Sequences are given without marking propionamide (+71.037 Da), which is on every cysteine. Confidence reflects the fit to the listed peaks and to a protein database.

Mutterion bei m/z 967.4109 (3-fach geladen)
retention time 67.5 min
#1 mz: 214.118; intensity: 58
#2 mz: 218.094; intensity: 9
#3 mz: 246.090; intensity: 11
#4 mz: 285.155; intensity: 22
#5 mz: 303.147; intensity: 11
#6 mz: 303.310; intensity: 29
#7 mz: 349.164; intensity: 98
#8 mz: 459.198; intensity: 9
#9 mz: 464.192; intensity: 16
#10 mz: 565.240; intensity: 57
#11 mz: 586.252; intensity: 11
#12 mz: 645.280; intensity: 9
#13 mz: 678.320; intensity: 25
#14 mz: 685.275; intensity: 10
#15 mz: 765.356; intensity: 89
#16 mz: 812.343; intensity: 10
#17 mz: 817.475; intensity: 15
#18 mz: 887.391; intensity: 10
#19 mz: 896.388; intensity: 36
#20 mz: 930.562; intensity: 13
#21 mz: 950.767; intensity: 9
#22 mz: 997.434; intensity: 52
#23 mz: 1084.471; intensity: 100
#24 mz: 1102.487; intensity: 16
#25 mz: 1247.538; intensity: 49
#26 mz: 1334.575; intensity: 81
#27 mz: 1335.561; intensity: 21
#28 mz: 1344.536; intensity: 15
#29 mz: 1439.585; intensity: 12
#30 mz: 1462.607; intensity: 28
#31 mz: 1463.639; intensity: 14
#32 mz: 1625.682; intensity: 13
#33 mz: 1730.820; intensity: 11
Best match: NVACKNGQTNCYQSYSTMSITDCR, probability 90%
PTMs: only the fixed ones | Calculated mass: 2899.2357 Da | Error: -8.6 ppm | Share of listed intensity explained: 81% | Backbone bonds with an ion: 15 of 23 | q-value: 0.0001
Annotation: 1084.471 (y9), 349.164 (y2), 765.356 (y6), 1334.575 (y11), 214.118 (b2), 565.240 (y4), 997.434 (y8), 1247.538 (y10), 896.388 (y7), 1462.607 (y12), 678.320 (y5), 285.155 (b3), 1335.561 (y22-NH3(2+)), 464.192 (y3), 1625.682 (y13), 246.090 (AC internal), 303.147 (CK internal), 459.198 (b4), 218.094 (AC-CO internal)

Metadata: The sample is from Mus musculus. Sample conditions: strain: NIH-3T3; material: fibroblast cells; treatment: retroviral transduction of ARHGAP36-LAP; time: 24 hours after transduction; medium: DMEM with 10% calf serum; extract: LAP tandem affinity purification (anti-GFP and S-protein beads), on-bead digest. The protein sample was treated with trypsin for digestion.